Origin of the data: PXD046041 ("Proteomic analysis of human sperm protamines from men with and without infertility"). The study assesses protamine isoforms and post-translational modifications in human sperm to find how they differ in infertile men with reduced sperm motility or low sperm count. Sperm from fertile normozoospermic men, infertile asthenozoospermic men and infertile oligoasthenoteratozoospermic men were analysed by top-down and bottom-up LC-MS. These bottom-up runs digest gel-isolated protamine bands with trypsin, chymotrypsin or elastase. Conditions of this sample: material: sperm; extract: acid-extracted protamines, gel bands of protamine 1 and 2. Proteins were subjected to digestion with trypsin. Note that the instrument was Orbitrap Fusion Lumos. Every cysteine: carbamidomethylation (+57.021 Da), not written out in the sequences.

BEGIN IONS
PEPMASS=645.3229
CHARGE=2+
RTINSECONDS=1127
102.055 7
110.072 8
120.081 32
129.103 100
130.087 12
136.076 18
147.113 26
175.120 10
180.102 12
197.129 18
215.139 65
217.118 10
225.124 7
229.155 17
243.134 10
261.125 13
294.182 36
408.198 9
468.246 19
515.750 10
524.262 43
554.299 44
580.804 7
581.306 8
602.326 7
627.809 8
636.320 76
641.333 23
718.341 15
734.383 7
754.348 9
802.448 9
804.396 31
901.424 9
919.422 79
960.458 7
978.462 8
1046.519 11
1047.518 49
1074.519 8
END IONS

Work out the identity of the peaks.
a1: 102.06
Imm-F: 120.08
y1-H2O: 129.10
y1-NH3: 130.09
Imm-Y: 136.08
y1: 147.11
a2: 215.14
b2-H2O: 225.12
b2: 243.13
int. PY: 261.13
y2: 294.18
b7-H2O++: 408.20
b4-H2O: 468.25
y8-NH3++: 515.75
y8++: 524.26
y4: 554.30
y9++: 580.80
y9++ M+1: 581.31
precursor-H2O++: 636.32
y5: 641.33
b6-H2O: 718.34
y6: 804.40
y7: 919.42
b8-H2O: 978.46
y8: 1047.52

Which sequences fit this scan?
EIKDYSPYFK
Match confidence: 99%

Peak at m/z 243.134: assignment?
m/z 243.134 = b2; the first 2 residues (EI), charge 1+.